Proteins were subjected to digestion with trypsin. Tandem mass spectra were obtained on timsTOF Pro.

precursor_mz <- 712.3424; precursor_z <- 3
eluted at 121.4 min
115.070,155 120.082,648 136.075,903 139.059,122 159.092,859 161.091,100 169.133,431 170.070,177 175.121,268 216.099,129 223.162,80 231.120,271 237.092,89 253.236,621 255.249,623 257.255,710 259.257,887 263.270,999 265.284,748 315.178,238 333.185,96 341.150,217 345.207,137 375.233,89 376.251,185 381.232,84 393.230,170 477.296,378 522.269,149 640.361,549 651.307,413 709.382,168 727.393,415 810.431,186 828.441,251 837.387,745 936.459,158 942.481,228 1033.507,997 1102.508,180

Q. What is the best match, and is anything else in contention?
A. (tmtpro)-ATYSTNC(cam)PVWEEAFR (99%)

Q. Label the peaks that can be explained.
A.
120.082	imm. F
136.075	imm. Y
159.092	imm. W
175.121	y1
216.099	internal TN
376.251	b1
477.296	b2
522.269	y4
640.361	b3
651.307	y5
709.382	b4-H2O
727.393	b4
810.431	b5-H2O
828.441	b5
837.387	y6
936.459	y7
942.481	b6
1033.507	y8
1102.508	b7

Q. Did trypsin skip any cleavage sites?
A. Zero.

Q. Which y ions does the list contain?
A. y1, y4, y5, y6, y7 and y8.

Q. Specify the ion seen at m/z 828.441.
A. m/z 828.441 corresponds to b5, i.e. the first 5 residues (ATYST), charge 1+.

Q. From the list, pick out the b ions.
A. b1, b2, b3, b4, b5, b6 and b7.